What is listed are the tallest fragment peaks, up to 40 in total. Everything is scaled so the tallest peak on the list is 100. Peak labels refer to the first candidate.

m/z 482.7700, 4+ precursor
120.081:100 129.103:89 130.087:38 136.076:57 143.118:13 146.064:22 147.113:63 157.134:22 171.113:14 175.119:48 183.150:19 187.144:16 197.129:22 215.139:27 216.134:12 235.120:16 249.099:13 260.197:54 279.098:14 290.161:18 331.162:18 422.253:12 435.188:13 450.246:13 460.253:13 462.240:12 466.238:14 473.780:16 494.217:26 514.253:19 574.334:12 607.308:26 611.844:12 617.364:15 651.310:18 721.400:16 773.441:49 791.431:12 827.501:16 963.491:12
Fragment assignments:
129.103,y1-H2O
130.087,y1-NH3
136.076,imm Y
147.113,y1
216.134,b2
260.197,y2
331.162,b3
450.246,internal ALQH
514.253,internal PVTTD
607.308,b5
611.844,y11^2
773.441,y7
Ranked matches:
1) SKDYIVALQHPVTTDIK	0.99
Formula: C87H142N22O27 | Calculated mass: 1927.0415 Da | Share of listed intensity explained: 44% | Backbone bonds with an ion: 7 of 16 | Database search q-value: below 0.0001 | From protein: Bifunctional UDP-N-acetylglucosamine 2-epimerase/N-acetylmannosamine kinase (GNE, Q9Y223) | Organism: Homo sapiens | Precursor neutral mass: 1927.051 Da

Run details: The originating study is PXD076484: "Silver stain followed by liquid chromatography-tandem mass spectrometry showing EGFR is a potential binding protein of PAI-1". Origin (species): Homo sapiens. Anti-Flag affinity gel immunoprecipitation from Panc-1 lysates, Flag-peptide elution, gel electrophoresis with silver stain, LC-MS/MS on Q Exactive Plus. The sample: strain: Panc-1; material: pancreatic ductal adenocarcinoma cells; treatment: pull-down with bait Flag-PAI-1; extract: anti-Flag immunoprecipitate. Protease: trypsin. Acquisition: HCD on Q Exactive Plus.